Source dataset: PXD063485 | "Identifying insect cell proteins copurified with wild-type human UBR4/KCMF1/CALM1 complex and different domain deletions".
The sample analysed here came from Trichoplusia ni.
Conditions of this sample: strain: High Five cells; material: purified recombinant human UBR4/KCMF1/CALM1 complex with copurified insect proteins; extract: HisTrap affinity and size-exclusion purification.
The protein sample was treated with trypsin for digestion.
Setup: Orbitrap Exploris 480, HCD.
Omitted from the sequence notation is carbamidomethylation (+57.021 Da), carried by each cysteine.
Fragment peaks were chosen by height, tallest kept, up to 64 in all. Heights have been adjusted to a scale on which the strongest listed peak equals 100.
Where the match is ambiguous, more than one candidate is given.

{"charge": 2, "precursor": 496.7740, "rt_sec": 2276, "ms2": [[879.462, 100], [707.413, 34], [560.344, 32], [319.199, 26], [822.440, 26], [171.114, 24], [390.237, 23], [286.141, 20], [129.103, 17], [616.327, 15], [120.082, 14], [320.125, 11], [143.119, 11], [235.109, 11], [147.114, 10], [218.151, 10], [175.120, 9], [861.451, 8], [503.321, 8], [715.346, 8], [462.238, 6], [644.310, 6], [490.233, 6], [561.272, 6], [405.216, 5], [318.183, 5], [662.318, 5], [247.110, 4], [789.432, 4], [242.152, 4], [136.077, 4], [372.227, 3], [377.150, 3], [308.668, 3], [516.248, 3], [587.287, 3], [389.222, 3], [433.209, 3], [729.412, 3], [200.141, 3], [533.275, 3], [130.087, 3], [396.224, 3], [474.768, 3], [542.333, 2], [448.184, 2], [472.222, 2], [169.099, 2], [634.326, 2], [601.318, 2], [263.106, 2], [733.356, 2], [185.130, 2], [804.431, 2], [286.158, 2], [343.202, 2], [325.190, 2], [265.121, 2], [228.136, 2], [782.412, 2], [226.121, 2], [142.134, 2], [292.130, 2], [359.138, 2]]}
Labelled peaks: Imm-F 120.082, y1-H2O 129.103, y1-NH3 130.087, a2 143.119, y1 147.114, b2 171.114, internal LA 185.130, y2-H2O 200.141, y2 218.151, internal DF-CO 235.109, internal GLA 242.152, internal DF 263.106, b3 286.141, internal FGL 318.183, y3 319.199, internal GDF 320.125, internal GLAT 343.202, y4-H2O 372.227, internal GDFG 377.150, internal FGLA 389.222, y4 390.237, a4 405.216, b4 433.209, a5 462.238, b5-H2O 472.222, b5 490.233, y5 503.321, y6-H2O 542.333, y6 560.344, y7 707.413, y8-H2O 804.431, y8 822.440, y9-H2O 861.451, y9 879.462
Suggested sequence: IGDFGLATAK (prob. 99%)
Mods: none
Molecular formula: C45H73N11O14
Calculated mass: 991.5338 Da
Precursor error: -0.4 ppm
Cleavages seen: 9 of 9
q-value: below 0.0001
From protein: non-specific serine/threonine protein kinase (LOC113493668, A0A7E5VGT0)
Species: Trichoplusia ni
Precursor neutral mass: 991.533 Da